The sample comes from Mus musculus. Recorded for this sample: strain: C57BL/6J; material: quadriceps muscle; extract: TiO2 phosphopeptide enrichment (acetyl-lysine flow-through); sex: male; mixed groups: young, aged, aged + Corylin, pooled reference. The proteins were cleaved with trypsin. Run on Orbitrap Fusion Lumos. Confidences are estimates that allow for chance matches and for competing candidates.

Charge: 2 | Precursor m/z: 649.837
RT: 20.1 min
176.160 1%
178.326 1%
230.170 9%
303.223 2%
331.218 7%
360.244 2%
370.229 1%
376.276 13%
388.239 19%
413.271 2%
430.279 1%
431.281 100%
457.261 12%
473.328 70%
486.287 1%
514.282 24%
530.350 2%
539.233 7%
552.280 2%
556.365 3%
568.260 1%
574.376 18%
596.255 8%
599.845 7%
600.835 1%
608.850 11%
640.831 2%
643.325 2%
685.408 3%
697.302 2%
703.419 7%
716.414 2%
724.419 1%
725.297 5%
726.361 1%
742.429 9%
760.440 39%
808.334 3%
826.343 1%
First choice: [TMT6plex]-TGC[Trioxidation]GETPK[TMT6plex]
How sure: strong
Modified residues: a TMT 6/10/11-plex tag on the N-terminus, trioxidation on C3 and a TMT 6/10/11-plex tag on K8
Formula: C47[13C]8H93N11[15N]2O20S
Matched intensity: 57%
Cleavages seen: 7 of 7
Source protein: Sarcalumenin (Srl, Q7TQ48)
Residues: 459-466
Annotation:
y2 473.328
y5 760.440
b2 388.239
y3 574.376
y1 376.276
y5-H2O 742.429
intact tag 230.170
b4 596.255
b3 539.233
y4 703.419
b1 331.218
b5 725.297
b6-H2O 808.334
y3-H2O 556.365
y4-H2O 685.408
precursor-H2O++ 640.831
a5 697.302
a1 303.223
a2 360.244
b6 826.343
a4 568.260
b2-H2O 370.229